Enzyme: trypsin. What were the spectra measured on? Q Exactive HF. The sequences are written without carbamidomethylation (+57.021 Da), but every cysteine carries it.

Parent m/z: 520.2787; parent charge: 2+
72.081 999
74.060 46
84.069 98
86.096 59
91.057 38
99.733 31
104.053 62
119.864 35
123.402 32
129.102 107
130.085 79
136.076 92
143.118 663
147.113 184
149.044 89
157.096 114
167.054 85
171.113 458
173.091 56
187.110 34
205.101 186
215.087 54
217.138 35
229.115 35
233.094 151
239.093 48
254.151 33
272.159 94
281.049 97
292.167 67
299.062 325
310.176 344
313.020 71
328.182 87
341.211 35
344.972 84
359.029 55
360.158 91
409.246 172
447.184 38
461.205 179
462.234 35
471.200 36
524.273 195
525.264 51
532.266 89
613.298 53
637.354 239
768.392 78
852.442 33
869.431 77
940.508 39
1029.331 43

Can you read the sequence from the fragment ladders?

The precursor at m/z 520.2787 with charge 2+ has a neutral mass of 1038.543 Da.

Starting from water plus a proton (19.018), the y series reads from the C-terminus:
y1 147.113: +128.095 = K
y2 310.176: +163.063 = Y
y3 409.246: +99.070 = V
y4 524.273: +115.027 = D
y5 637.354: +113.081 = L/I
y6 768.392: +131.038 = M
y7 869.431: +101.039 = T
From the end of the y ladder to the whole peptide (MH+): 170.12 = a mass that would fit A + V, or G + L/I

b ions: N-terminus first, starting mass one proton (1.007):
b2 171.113: +170.106 = a mass that would fit A + V, or G + L/I
b3 272.159: +101.046 = T

Reading, N- to C-terminus: {170.106}TMLDVYK (unresolved stretches are given as masses). L stands for leucine or isoleucine, which have the same mass.

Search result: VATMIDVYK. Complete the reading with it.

170.106 = VA (calculated 170.106)
Whole peptide: calculated 1038.542 Da, measured 1038.543.

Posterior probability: 99%
Fragment annotation:
* 72.081 = imm(V)
* 74.060 = imm(T)
* 86.096 = imm(L/I)
* 104.053 = imm(M)
* 129.102 = y(1)-H2O
* 130.085 = y(1)-NH3
* 136.076 = imm(Y)
* 143.118 = a(2)
* 147.113 = y(1)
* 171.113 = b(2)
* 173.091 = int(AT)
* 205.101 = int(TM-CO)
* 233.094 = int(TM)
* 254.151 = b(3)-H2O
* 272.159 = b(3)
* 292.167 = y(2)-H2O
* 310.176 = y(2)
* 360.158 = int(MID)
* 409.246 = y(3)
* 461.205 = int(TMID)
* 462.234 = y(8)-NH3^2+
* 524.273 = y(4)
* 613.298 = b(6)-H2O
* 637.354 = y(5)
* 768.392 = y(6)
* 869.431 = y(7)